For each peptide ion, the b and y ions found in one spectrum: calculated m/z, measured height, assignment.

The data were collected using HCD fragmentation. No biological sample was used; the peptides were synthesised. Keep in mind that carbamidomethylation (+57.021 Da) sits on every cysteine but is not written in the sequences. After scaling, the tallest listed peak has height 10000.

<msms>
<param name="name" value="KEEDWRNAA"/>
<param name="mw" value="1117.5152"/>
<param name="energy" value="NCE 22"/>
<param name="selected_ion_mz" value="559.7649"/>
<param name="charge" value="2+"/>
<mz_array>258.145 387.187 431.236 479.723 502.214 515.241 617.315 732.342 861.385 990.428</mz_array>
<intensity_array>660 986 728 533 7173 3645 8486 2064 5322 10000</intensity_array>
<assignment>"b2" "b3" "y4" "b7++" "b4" "b8++" "y5" "y6" "y7" "y8"</assignment>
</msms>

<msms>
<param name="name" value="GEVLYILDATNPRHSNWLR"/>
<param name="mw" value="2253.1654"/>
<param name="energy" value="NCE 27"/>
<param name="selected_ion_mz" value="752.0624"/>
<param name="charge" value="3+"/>
<mz_array>175.119 187.071 286.140 399.224 533.289 562.287 590.310 640.834 675.357 675.371 676.353 733.866 790.408 790.415 846.950 928.482 985.024 1034.558</mz_array>
<intensity_array>411 1231 2805 980 423 988 331 449 394 394 2842 3613 6704 6704 7866 10000 3599 795</intensity_array>
<assignment>"y1" "b2" "b3" "b4" "y8++" "b5" "y9++" "y10++" "y5" "b6" "y11++" "y12++" "y13++" "b14++" "y14++" "y15++" "y16++" "y17++"</assignment>
</msms>

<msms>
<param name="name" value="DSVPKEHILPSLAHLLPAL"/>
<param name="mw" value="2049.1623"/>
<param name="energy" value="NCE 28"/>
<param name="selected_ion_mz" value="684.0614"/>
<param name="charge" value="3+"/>
<mz_array>132.102 203.066 203.139 300.192 302.135 397.196 399.187 413.276 453.738 510.280 516.316 526.360 558.806 572.858 656.325 658.864 663.419 694.383 734.456 762.451 762.912 793.384 819.454 847.540 875.025 875.996 906.468 924.559 934.572 960.041 1019.552 1031.625 1144.709 1387.758</mz_array>
<intensity_array>1184 568 294 10000 448 2355 36 644 5303 3528 2377 62 75 443 126 71 144 217 248 71 1542 2148 3220 137 1981 7778 881 175 209 1360 1171 3491 382 106</intensity_array>
<assignment>"y1" "b2" "y2" "y3" "b3" "b7++" "b4" "y4" "b8++" "b9++" "y10++" "y5" "b10++" "y11++" "b6" "b12++" "y6" "b13++" "y7" "y14++" "b14++" "b7" "b15++" "y8" "y16++" "b16++" "b8" "y17++" "y9" "b18++" "b9" "y10" "y11" "b13"</assignment>
</msms>

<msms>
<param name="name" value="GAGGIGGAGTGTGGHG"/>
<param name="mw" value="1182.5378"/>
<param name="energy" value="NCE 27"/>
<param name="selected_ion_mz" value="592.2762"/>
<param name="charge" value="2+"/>
<mz_array>129.066 186.087 213.098 243.109 270.120 327.141 356.193 357.662 386.173 413.214 414.683 428.189 470.236 471.225 485.210 499.736 528.247 541.273 554.760 563.765 586.258 643.279 699.342 714.317 756.363 771.338 828.359 857.411 941.444 998.465 1055.486</mz_array>
<intensity_array>275 233 366 3381 194 541 2681 14 40 612 280 431 184 674 977 379 848 325 111 131 618 2676 67 946 18 2385 10000 23 555 144 253</intensity_array>
<assignment>"b2" "b3" "y2" "b4" "y3" "y4" "b5" "y9++" "y10++" "b6" "y11++" "y5" "b7" "y12++" "y6" "y13++" "y14++" "b8" "b15++" "y15++" "y7" "y8" "b10" "y9" "b11" "y10" "y11" "b12" "y12" "y13" "y14"</assignment>
</msms>

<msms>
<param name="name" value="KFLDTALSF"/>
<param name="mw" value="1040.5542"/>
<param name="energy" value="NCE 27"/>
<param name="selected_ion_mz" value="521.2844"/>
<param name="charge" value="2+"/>
<mz_array>166.086 253.118 276.171 338.687 366.202 389.255 395.229 438.745 504.282 538.287 605.329 676.366 789.451 876.483</mz_array>
<intensity_array>8096 10000 187 218 323 497 183 739 704 71 543 4570 8198 4648</intensity_array>
<assignment>"y1" "y2" "b2" "b6++" "y3" "b3" "b7++" "b8++" "b4" "y5" "b5" "b6" "b7" "b8"</assignment>
</msms>

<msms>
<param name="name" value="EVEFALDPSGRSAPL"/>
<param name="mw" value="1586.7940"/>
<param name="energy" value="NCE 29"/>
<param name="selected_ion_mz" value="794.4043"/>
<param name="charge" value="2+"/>
<mz_array>132.102 229.118 229.155 300.192 358.161 392.719 450.233 505.229 506.775 542.293 543.325 576.266 600.346 615.828 644.812 680.331 680.349 687.378 689.350 728.857 784.431 804.377 899.458 1012.542 1083.579 1201.585 1230.648 1288.617 1359.654</mz_array>
<intensity_array>24 1490 5737 136 2115 251 46 653 22 142 81 1415 271 55 15 24 24 278 278 17 10000 211 3303 2268 1746 79 1048 164 2292</intensity_array>
<assignment>"y1" "b2" "y2" "y3" "b3" "y8++" "y9++" "b4" "y10++" "y11++" "y5" "b5" "y6" "y12++" "b12++" "b13++" "y13++" "y7" "b6" "b14++" "y8" "b7" "y9" "y10" "y11" "b11" "y12" "b12" "b13"</assignment>
</msms>

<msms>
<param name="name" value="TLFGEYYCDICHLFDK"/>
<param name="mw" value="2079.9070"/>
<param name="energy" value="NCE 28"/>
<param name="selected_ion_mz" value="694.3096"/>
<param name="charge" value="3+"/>
<mz_array>147.113 215.139 262.140 362.207 409.208 522.292 659.351 685.797 767.329 819.382 831.850 860.361 932.466 933.895 1047.493 1207.523 1370.587</mz_array>
<intensity_array>452 4080 607 370 858 561 360 647 1982 663 558 4109 343 10000 434 869 565</intensity_array>
<assignment>"y1" "b2" "y2" "b3" "y3" "y4" "y5" "y10++" "y11++" "y6" "y12++" "y13++" "y7" "y14++" "y8" "y9" "y10"</assignment>
</msms>

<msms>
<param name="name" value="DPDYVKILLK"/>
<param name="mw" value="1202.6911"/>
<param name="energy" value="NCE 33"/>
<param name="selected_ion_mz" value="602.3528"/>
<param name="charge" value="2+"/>
<mz_array>147.113 213.087 260.197 328.114 373.281 416.216 438.799 472.758 486.365 491.177 496.313 544.839 590.246 614.460 713.528 718.341 831.425 876.592 944.509 991.619 1057.593</mz_array>
<intensity_array>3616 2664 1771 2903 767 142 559 104 756 928 994 10000 844 1333 1534 206 633 1254 641 1136 310</intensity_array>
<assignment>"y1" "b2" "y2" "b3" "y3" "b7++" "y7++" "b8++" "y4" "b4" "y8++" "y9++" "b5" "y5" "y6" "b6" "b7" "y7" "b8" "y8" "b9"</assignment>
</msms>